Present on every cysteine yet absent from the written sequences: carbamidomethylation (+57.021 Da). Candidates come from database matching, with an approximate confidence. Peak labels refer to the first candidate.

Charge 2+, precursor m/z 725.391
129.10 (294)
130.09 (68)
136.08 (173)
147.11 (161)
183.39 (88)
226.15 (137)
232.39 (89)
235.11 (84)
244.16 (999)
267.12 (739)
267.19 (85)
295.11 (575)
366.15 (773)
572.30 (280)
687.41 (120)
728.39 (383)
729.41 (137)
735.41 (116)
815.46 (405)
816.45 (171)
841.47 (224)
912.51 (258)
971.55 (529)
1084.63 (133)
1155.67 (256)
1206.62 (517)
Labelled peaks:
ion	m/z
y1	147.11
y2	244.16
y6	687.41
y8	815.46
y10	971.55
y11	1084.63
y12	1155.67
b2	295.11
b3	366.15
b12	1206.62
y1-H2O	129.10
y1-NH3	130.09
y2-H2O	226.15
a2	267.12
internal YA	235.11
imm. Y	136.08
Likeliest peptide: MYALGVGASIKDPK
How sure: 99%
Chemical formula: C65H108N16O19S
Explained intensity: 77%
Backbone bonds with an ion: 7 of 13
Species: Homo sapiens
Measured neutral mass: 1448.767 Da
Peptide ends: one end was not made by the enzyme
Order not fixed by the main ion series: M1-Y2, G5-V6, G7-A8, S9-D12

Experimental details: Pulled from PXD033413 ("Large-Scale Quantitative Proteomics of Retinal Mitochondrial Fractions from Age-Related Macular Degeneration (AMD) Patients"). The origin of the sample is Homo sapiens. RPE pellets freeze/thawed, differential centrifugation to organelle-enriched fraction; surfactant cocktail extraction, precipitation, on-pellet tryptic digestion; nano-LC (65 cm C18, 180 min) Orbitrap Fusion Lumos DDA, HCD, 240k MS1 (IonStar label-free). Cleaved with trypsin. Recorded on Orbitrap Fusion Lumos.